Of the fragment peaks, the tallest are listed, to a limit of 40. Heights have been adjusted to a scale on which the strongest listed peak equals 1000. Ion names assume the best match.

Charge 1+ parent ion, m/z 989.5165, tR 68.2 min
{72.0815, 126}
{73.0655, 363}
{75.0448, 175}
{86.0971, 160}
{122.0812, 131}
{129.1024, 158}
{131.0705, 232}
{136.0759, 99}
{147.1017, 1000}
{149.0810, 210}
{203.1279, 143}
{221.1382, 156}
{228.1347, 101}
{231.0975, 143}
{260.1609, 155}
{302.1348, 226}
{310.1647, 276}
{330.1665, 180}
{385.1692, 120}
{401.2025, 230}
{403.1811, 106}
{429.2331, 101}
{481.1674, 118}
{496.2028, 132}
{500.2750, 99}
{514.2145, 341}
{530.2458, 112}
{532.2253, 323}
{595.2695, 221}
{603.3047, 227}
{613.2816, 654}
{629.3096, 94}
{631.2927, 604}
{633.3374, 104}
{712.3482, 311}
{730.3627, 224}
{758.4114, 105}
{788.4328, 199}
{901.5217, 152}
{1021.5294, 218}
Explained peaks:
* 72.0815 = immonium V
* 86.0971 = immonium L/I
* 231.0975 = b2
* 260.1609 = y2
* 302.1348 = b3
* 330.1665 = internal TEV
* 385.1692 = b4-H2O
* 401.2025 = internal ATEV
* 403.1811 = b4
* 429.2331 = internal TEVV
* 514.2145 = b5-H2O
* 532.2253 = b5
* 613.2816 = b6-H2O
* 631.2927 = b6
* 712.3482 = b7-H2O
* 730.3627 = b7
Top hit: TEATEVVQL (confidence 0.99)
Mods: none
Elemental formula: C42H72N10O17
Calculated mass: 988.5077 Da
Source protein: Fanconi anemia group D2 protein (FANCD2, Q9BXW9)
Neutral mass: 988.509 Da
Order taken from the database: T1-E2, Q8-L9

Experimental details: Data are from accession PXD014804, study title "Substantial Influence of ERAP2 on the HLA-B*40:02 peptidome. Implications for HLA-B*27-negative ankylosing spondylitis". Organism(s): Homo sapiens. Sample conditions: strain: HMy2.C1R transfected with HLA-B*40:02; material: B lymphoblastoid cells; extract: HLA class I-bound peptides (W6/32 immunoaffinity, acid elution). Enzyme field: none; sample not digested. These are HCD spectra acquired on Q Exactive.